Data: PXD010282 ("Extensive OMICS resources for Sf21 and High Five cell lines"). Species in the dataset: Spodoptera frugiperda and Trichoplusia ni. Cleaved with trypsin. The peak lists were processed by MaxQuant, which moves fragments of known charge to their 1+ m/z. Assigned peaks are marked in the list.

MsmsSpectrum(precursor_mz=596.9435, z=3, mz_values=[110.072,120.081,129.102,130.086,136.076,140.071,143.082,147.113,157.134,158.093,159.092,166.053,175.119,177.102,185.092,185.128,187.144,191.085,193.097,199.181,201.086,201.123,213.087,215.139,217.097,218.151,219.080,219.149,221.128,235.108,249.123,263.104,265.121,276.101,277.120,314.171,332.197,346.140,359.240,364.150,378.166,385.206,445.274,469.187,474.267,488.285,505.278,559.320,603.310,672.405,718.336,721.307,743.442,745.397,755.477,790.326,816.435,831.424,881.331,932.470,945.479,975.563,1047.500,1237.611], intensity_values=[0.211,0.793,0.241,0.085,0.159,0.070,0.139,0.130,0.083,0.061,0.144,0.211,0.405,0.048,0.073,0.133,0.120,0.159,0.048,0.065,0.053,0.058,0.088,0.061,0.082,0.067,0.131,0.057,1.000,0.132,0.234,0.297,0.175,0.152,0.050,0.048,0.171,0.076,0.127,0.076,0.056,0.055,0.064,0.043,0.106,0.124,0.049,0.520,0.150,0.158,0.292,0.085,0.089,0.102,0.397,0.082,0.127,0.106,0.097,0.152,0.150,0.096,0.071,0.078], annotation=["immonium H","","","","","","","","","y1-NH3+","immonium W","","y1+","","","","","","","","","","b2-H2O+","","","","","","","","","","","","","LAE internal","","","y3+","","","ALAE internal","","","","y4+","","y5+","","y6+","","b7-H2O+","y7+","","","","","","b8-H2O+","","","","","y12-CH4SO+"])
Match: ETAWHGGC(+57.02)M(+15.99)ALAELAR
Certainty: 90%
Modified residues: carbamidomethylation on C8 and oxidation on M9
Elemental formula: C75H117N23O24S2
Monoisotopic mass: 1787.8083 Da
Mass error: +0.2 ppm
Share of listed intensity explained: 23%
Bond coverage: 6 of 15
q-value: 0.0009
Measured neutral mass: 1787.809 Da